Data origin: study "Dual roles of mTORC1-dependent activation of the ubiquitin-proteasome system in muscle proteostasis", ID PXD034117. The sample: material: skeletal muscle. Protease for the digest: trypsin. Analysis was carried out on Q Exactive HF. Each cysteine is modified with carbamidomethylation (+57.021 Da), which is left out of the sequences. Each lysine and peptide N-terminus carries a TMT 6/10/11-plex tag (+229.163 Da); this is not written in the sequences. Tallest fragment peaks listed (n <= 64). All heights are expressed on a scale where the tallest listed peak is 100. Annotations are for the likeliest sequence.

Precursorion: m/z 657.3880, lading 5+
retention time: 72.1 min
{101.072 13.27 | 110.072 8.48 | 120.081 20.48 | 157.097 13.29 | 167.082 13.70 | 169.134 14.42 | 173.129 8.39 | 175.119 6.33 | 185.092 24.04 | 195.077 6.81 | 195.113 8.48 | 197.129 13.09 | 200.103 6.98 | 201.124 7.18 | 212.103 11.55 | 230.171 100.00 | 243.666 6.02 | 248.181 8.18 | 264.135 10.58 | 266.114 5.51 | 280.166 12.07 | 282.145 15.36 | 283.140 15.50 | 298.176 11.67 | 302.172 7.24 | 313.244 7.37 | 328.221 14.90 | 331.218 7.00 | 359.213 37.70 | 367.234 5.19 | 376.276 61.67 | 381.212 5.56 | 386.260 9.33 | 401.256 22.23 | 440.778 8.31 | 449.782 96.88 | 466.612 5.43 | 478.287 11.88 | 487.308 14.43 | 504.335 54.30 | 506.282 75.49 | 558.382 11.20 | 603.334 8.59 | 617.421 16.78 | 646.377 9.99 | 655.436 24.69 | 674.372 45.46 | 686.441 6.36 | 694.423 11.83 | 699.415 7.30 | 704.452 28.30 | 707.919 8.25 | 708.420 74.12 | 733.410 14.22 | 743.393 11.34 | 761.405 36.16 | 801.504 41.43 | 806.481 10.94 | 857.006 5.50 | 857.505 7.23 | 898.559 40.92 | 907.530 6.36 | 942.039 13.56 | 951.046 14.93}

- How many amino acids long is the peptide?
  The peptide is 25 residues long.

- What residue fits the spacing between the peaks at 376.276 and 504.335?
  The step is 128.059; glutamine (Q) has residue mass 128.059 and matches it.

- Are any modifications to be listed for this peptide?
  No, nothing to report.

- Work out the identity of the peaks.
  y1 +K = 376.276, y2 +Q = 504.335, y3 +L = 617.421, y4 +S = 704.452, y5 +P = 801.504, y5 2+ = 401.256, y6 +P = 898.559, y6 2+ = 449.782, b1 +E = 359.213, b2 +F = 506.282, b3 +P = 603.334, b4 +A = 674.372, b5 +S = 761.405, b9 2+ = 708.420, b11 2+ +PV = 806.481, b12 2+ +T = 857.006, b13 2+ +T = 907.530, b14 2+ +S = 951.046, y2-NH3 = 487.308, y4-H2O = 686.441, y6-H2O 2+ = 440.778, b5-H2O = 743.393, b9-H2O 2+ = 699.415, b14-H2O 2+ = 942.039, a1 = 331.218, a2 = 478.287, a4 = 646.377, a5 = 733.410, int(SP-CO) = 157.097, int(SP-H2O) = 167.082, int(PV-CO) = 169.134, int(SI-CO) = 173.129, int(SP) = 185.092, int(PP) = 195.113, int(PV) = 197.129, int(AQ) = 200.103, int(SI) = 201.124, int(PPS-H2O) = 264.135, int(PSI-H2O) = 280.166, int(PPS) = 282.145, int(PSI) = 298.176, int(VTT) = 302.172, int(SIK) = 558.382, int(PSIK) = 655.436, Q immonium = 101.072, F immonium = 120.081, whole tag = 230.171, b12 2+ 13C = 857.505

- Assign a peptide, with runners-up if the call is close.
  EFPASPSIKPVTTSLAQTAPPSLQK (99%)